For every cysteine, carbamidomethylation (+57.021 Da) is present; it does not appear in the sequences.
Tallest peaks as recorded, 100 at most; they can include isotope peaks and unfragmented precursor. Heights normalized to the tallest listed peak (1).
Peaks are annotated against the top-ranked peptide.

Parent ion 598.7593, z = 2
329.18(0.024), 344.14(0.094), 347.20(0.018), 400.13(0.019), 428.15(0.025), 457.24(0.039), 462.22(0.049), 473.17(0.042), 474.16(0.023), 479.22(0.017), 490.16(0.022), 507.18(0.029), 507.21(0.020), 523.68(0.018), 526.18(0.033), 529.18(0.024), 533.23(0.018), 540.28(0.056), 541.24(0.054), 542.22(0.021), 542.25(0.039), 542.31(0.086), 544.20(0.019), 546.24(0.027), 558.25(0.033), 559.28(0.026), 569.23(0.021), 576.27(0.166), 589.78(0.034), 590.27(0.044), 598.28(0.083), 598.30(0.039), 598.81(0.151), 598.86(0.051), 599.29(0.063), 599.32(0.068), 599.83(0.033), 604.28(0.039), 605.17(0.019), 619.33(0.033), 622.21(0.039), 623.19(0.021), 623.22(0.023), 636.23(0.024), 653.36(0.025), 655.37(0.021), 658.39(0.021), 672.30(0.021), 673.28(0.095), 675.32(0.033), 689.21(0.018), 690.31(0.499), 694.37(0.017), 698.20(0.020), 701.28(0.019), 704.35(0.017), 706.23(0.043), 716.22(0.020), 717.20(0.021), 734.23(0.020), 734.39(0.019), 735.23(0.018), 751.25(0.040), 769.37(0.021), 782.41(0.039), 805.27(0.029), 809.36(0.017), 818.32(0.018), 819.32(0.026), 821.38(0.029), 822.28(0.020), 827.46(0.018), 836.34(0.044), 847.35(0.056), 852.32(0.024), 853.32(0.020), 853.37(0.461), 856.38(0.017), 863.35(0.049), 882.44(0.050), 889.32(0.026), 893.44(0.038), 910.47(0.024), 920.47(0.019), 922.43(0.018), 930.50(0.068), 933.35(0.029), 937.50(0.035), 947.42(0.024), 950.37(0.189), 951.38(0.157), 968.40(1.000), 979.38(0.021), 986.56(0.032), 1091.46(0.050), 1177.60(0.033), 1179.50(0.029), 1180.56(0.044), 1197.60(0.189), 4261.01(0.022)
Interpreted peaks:
| m/z | ion |
|---|---|
| 347.20 | y3 +EAK |
| 462.22 | y4 +D |
| 576.27 | y5 +N |
| 690.31 | y6 +N |
| 853.37 | y7 +Y |
| 968.40 | y8 +D |
| 541.24 | y9++ +I |
| 344.14 | b3 +DID |
| 507.21 | b4 +Y |
| 979.38 | b8 |
| 329.18 | y3-H2O |
| 558.25 | y5-H2O |
| 672.30 | y6-H2O |
| 673.28 | y6-NH3 |
| 836.34 | y7-NH3 |
| 951.38 | a8 |
| 473.17 | int(NNDE) |
| 507.18 | int(DYNN) |
| 474.16 | int(NNDE) isotope |
ID: DIDYNNDEAK
Match confidence: 0.99
Runners-up: none in contention
PTMs: none; Calculated mass: 1195.4993 Da; Precursor mass error: +4.0 ppm; Matched intensity: 49%; Bond coverage: 8 of 9; Neutral mass: 1195.504 Da; Stretches of unproven order: A9-K10

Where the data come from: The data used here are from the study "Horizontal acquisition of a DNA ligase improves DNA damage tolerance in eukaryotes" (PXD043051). Derived from Adineta vaga. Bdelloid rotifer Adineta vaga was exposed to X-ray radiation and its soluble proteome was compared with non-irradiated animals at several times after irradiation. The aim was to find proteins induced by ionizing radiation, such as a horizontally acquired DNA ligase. Recorded for this sample: material: whole animal soluble protein extract. Digested with trypsin. Mass spectrometer: timsTOF Pro.